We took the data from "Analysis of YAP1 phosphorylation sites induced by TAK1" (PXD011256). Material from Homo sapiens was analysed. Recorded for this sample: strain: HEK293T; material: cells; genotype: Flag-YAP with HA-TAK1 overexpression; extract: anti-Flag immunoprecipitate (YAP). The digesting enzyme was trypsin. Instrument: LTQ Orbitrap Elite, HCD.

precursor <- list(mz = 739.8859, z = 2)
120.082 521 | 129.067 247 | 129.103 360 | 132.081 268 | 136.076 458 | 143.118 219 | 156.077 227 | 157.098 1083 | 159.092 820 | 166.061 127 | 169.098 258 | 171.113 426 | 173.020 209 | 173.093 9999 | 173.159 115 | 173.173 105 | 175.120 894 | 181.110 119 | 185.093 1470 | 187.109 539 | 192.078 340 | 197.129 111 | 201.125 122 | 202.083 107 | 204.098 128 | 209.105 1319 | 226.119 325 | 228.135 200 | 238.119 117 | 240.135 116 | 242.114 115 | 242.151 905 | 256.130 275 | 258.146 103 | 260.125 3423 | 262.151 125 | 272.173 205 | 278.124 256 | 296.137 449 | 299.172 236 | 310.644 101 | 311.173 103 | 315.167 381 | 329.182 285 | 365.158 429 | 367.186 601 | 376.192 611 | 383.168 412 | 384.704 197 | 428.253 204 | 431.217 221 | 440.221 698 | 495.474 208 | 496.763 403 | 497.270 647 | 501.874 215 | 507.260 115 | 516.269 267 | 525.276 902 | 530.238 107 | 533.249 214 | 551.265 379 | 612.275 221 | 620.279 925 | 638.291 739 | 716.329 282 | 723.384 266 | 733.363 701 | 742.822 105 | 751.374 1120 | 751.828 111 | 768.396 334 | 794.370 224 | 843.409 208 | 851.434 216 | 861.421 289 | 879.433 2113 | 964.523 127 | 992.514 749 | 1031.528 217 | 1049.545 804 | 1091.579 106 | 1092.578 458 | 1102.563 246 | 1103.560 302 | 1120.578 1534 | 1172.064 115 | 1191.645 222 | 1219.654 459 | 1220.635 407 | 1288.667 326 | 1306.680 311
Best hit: AHSSPASLQLGAVSPG, 99%
Modifications: none | Molecular formula: C63H103N19O22 | Calculated mass: 1477.7525 Da | Bond coverage: 12 of 15 | Species: Homo sapiens | Measured neutral mass: 1477.757 Da | Specificity: one end was not made by the enzyme | Order taken from the database: A1-H2, P5-A6, P15-G16
Identified fragments: y2 173.093; y3 260.125; b2 209.105; b3 296.137; b4 383.168; b6 551.265; b7 638.291; b8 751.374; b8^2 376.192; b9 879.433; b9^2 440.221; b10 992.514; b10^2 496.763; b11 1049.545; b11^2 525.276; b12 1120.578; b13 1219.654; b14 1306.680; y3-H2O 242.114; b3-H2O 278.124; b4-H2O 365.158; b6-H2O 533.249; b7-H2O 620.279; b8-H2O 733.363; b8-H2O^2 367.186; b9-H2O 861.421; b9-H2O^2 431.217; b11-H2O 1031.528; b11-H2O^2 516.269; b12-H2O 1102.563; b12-NH3 1103.560; b14-H2O 1288.667; a2 181.110; a8 723.384; a10 964.523; a12 1092.578; a13 1191.645; GA internal 129.067; LG-CO internal 143.118; SP-CO internal 157.098; PA internal 169.098; LG internal 171.113; SP internal 185.093; VS internal 187.109; SL internal 201.125; GAV internal 228.135; SPA-H2O internal 238.119; AVS-H2O internal 240.135; LQ internal 242.151; SPA internal 256.130; AVS internal 258.146; QLG internal 299.172; SLQ-H2O internal 311.173; GAVS internal 315.167; SLQ internal 329.182; PASLQ internal 497.270